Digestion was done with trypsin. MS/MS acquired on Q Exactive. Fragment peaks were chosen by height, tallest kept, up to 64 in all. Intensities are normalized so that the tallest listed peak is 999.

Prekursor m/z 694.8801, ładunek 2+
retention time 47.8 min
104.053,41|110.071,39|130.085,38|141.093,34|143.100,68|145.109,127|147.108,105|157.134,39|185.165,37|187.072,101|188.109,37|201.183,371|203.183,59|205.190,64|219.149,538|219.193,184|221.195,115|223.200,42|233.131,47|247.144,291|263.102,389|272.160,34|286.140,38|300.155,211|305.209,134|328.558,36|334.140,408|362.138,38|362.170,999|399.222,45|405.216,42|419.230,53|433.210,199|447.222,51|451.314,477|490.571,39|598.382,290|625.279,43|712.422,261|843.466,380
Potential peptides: {"VFDAIMNFK[iTRAQ8plex]": "near certain, 99%"}
Molecular formula: C58[13C]7H101N14[15N]O16S
Monoisotopic mass: 1387.7477 Da
Matched intensity: 73%
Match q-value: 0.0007
Peaks accounted for:
* 104.053 = imm M
* 187.072 = internal-DA
* 219.149 = a2
* 247.144 = b2
* 263.102 = internal-FD
* 300.155 = internal-DAI
* 305.209 = tag ion
* 334.140 = internal-FDA
* 362.170 = b3
* 433.210 = b4
* 447.222 = internal-FDAI
* 451.314 = y1
* 598.382 = y2
* 712.422 = y3
* 843.466 = y4